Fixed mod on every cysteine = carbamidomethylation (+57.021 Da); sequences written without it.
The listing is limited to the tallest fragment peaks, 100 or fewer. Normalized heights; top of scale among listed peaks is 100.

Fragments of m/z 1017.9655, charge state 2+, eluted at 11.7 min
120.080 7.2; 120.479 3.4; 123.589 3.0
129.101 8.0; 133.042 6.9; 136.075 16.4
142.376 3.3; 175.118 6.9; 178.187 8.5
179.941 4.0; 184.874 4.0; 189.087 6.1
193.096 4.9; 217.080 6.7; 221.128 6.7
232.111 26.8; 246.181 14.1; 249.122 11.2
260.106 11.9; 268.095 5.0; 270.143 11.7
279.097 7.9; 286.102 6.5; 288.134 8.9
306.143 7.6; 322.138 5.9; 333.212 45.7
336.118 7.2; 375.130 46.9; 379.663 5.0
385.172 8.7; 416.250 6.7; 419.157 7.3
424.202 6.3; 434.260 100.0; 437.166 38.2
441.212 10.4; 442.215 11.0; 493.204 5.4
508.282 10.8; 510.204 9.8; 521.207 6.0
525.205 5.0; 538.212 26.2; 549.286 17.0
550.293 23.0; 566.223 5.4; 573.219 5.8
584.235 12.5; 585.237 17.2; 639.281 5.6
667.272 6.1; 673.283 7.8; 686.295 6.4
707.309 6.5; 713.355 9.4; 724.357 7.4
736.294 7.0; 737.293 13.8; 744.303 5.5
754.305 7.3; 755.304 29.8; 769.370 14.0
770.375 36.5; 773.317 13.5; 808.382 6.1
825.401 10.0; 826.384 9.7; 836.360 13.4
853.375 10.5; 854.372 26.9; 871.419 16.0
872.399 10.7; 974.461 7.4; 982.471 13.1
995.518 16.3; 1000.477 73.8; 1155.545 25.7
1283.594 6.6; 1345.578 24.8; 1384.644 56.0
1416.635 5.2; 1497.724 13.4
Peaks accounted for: 175.118: y1, 508.282: y4, 724.357: y6, 825.401: y7, 995.518: y9, 1155.545: y10, 1283.594: y11, 1384.644: y12, 1497.724: y13, 260.106: b2, 375.130: b3, 808.382: y7-NH3, 133.042: a1, 232.111: a2, 136.075: imm(Y)
Top candidate: CVDYITQCGLTSEGIYR, 0.99
Modified residues: only the fixed ones
Precursor error: -1.1 ppm
Matched intensity: 23%
Bond coverage: 11 of 16
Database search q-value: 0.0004
Residues the ladder does not order: C1-V2, G9-L10, S12-E13, G14-Y16

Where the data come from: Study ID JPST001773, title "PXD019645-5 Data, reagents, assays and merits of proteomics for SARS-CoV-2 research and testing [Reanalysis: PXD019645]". The enzyme used for digestion was trypsin. Instrument: Orbitrap Fusion Lumos.